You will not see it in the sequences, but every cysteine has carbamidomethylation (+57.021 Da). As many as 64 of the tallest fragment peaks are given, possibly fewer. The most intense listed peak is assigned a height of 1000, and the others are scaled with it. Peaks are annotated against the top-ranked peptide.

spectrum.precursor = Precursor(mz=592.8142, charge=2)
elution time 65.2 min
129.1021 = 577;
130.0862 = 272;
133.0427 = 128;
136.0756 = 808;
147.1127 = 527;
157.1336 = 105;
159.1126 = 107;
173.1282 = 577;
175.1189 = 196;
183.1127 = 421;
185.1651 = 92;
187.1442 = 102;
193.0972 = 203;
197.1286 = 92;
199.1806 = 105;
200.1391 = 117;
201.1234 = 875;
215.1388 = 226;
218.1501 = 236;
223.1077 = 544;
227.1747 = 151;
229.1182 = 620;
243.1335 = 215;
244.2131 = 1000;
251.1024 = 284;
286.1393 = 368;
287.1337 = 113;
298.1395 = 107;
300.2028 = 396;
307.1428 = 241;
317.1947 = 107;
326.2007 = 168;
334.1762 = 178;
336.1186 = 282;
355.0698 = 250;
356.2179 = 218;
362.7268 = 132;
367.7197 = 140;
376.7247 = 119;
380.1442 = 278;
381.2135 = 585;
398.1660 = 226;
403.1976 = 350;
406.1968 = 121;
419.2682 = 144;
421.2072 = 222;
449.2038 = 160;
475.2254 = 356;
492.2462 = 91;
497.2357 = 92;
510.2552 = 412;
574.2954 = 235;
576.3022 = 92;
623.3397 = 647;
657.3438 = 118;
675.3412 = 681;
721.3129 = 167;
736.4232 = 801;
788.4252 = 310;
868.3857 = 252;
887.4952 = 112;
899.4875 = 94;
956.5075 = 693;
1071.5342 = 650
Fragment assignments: 147.1127 = y1 +K, 218.1501 = y2 +A, 381.2135 = y3 +Y, 510.2552 = y4 +E, 623.3397 = y5 +L, 736.4232 = y6 +L, 899.4875 = y7 +Y, 956.5075 = y8 +G, 1071.5342 = y9 +D, 229.1182 = b2 +LD, 286.1393 = b3 +G, 449.2038 = b4 +Y, 129.1021 = y1-H2O, 130.0862 = y1-NH3, 200.1391 = y2-H2O, 492.2462 = y4-H2O, 201.1234 = a2, 421.2072 = a4, 199.1806 = int. LL-CO, 215.1388 = int. LE-CO, 227.1747 = int. LL, 243.1335 = int. LE, 334.1762 = int. GYL, 336.1186 = int. DGY, 356.2179 = int. LLE, 406.1968 = int. LEY, 136.0756 = Y immonium
Interpretation: LDGYLLEYAK (prob. 99%)
Modified residues: none; Monoisotopic mass: 1183.6125 Da; Precursor error: +1.1 ppm; Matched intensity: 53%; Bonds covered: 9 of 9
Probably co-isolated: SYELPDGQVITVGNER (3+, m/z 592.96): 175.1189 = y1, 251.1024 = b2, 380.1442 = b3, 475.2254 = y4, 574.2954 = y5, 675.3412 = y6, 788.4252 = y7, 887.4952 = y8

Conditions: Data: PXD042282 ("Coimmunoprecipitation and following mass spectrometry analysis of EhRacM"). Derived from Entamoeba histolytica HM-1:IMSS. Proteins were proteolysed with trypsin. Instrument used: Orbitrap Fusion Lumos.